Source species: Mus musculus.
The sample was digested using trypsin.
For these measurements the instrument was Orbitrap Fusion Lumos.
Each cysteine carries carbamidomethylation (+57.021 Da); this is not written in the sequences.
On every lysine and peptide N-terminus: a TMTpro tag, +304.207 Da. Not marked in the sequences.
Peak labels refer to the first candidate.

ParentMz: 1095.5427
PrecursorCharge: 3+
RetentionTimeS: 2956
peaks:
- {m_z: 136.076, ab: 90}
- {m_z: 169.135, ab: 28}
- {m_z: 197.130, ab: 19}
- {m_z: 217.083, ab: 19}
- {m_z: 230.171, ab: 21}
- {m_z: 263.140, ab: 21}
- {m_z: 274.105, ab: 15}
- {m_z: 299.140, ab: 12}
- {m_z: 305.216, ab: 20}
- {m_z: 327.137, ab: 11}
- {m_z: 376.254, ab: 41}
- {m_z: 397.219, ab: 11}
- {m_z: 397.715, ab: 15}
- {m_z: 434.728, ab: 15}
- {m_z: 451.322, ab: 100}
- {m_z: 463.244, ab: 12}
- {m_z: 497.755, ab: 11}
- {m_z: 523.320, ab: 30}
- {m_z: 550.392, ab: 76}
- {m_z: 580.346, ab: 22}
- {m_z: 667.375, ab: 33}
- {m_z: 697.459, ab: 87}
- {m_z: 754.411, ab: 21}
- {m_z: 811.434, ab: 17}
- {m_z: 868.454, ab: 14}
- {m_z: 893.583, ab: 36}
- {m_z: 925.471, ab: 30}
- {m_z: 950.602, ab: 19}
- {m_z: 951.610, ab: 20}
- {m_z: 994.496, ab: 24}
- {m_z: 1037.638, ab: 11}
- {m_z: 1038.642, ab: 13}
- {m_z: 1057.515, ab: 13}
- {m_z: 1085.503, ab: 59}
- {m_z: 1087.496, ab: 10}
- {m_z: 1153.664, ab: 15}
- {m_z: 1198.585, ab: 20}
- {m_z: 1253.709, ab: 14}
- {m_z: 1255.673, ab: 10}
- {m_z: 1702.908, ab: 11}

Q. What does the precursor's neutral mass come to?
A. 3283.606 Da, the result of (m/z minus 1.00728) times 3.

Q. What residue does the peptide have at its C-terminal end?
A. K (lysine).

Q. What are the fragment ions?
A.
136.076	Imm-Y
169.135	int(PV-CO)
197.130	int(PV)
217.083	int(SE)
274.105	int(SEG)
299.140	int(YY-CO)
305.216	intact tag
327.137	int(YY)
376.254	b1
451.322	y1
523.320	b2
550.392	y2
580.346	b3
667.375	b4
697.459	y3
754.411	b5
811.434	b6
868.454	b7
893.583	y5
925.471	b8
950.602	y6
951.610	y6 iso1
1037.638	y7
1038.642	y7 iso1
1057.515	a9
1085.503	b9
1198.585	b10
1253.709	y9

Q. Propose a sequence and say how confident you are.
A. AFGSSGGGCISEGYAYYTDSGPVFVK
Assignment confidence: 99%

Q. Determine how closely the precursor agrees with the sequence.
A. Compared with the calculated m/z (1095.5404), the error amounts to +2.1 ppm.